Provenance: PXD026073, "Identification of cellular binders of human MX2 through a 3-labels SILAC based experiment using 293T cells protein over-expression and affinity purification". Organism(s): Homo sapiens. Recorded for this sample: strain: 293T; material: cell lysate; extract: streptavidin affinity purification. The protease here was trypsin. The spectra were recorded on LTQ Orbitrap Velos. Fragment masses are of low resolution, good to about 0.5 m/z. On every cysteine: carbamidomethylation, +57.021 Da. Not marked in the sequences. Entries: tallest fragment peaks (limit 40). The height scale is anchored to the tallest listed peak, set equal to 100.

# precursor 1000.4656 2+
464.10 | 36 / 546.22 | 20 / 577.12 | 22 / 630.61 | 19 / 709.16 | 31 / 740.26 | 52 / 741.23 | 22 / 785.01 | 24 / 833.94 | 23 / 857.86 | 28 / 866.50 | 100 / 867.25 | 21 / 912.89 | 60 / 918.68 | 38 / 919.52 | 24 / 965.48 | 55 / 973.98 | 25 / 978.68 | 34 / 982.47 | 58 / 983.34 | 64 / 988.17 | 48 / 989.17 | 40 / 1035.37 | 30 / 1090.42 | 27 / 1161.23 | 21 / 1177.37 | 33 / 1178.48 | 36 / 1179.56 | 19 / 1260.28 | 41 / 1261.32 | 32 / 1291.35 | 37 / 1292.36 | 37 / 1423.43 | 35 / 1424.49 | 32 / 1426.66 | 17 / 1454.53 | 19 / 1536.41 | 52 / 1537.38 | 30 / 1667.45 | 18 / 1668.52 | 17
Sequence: [+26.0157]-LEYNYNSHNVYIMADK
Probability correct: 90%
Modified residues: an acetaldehyde adduct on the N-terminus
Theoretical neutral mass: 1998.9146 Da
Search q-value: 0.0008
Source protein: Green fluorescent protein (GFP, P42212)
Precursor neutral mass: 1998.917 Da
Peak identities:
464.10  y4
577.12  y5
740.26  y6
1090.42  y9
1177.37  y10
1291.35  y11
1454.53  y12
785.01  y13^2
866.50  y14^2
546.22  b4
709.16  b5
1161.23  b9
1260.28  b10
630.61  b10^2
1423.43  b11
1536.41  b12
1667.45  b13
741.23  y6 13C
1261.32  b10 13C
1292.36  y11 13C
1424.49  b11 13C
1537.38  b12 13C
1668.52  b13 13C